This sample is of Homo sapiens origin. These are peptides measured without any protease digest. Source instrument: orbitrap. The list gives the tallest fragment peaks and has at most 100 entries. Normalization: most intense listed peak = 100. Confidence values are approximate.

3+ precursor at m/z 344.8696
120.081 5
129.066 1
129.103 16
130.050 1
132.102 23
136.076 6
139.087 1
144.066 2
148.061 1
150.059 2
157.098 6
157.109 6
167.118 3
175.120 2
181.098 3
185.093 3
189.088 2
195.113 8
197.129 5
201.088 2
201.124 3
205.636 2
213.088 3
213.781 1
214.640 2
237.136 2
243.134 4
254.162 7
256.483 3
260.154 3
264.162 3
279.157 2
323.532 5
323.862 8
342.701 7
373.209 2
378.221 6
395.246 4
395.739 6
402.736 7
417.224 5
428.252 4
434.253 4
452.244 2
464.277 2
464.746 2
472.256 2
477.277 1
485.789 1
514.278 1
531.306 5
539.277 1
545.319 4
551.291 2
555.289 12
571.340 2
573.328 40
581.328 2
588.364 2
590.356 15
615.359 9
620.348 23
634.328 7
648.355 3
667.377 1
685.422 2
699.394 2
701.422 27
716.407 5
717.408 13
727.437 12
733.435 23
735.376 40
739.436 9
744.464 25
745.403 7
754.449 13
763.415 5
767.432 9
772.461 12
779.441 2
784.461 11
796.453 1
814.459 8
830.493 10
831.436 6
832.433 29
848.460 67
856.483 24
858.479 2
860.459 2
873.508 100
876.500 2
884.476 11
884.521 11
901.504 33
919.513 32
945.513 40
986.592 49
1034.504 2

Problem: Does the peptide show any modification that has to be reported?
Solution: The answer is no.

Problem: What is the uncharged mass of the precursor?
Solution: Take the m/z, subtract 1.00728, multiply what remains by 3, and you get 1031.587 Da.

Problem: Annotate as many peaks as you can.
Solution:
- y1 +L, 132.102
- y6, 779.441
- y7 +P, 876.500
- b2 +RP, 254.162
- b3 +Y, 417.224
- b4 +R, 573.328
- b5 +K, 701.422
- b6 +A, 772.461
- b7 +E, 901.504
- y2-H2O, 243.134
- y7-H2O, 858.479
- b2-NH3, 237.136
- b5-NH3++, 342.701
- b6-H2O, 754.449
- b6-NH3++, 378.221
- b7-NH3, 884.476
- a6, 744.464
- a7, 873.508
- int PYRK, 545.319
- int PYRKAE, 745.403
- Imm-Y, 136.076

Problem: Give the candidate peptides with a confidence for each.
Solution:
- RPYRKAEL (99%)

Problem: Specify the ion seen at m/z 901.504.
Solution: Identity of m/z 901.504: b7 - the first 7 residues (RPYRKAE), charge 1+.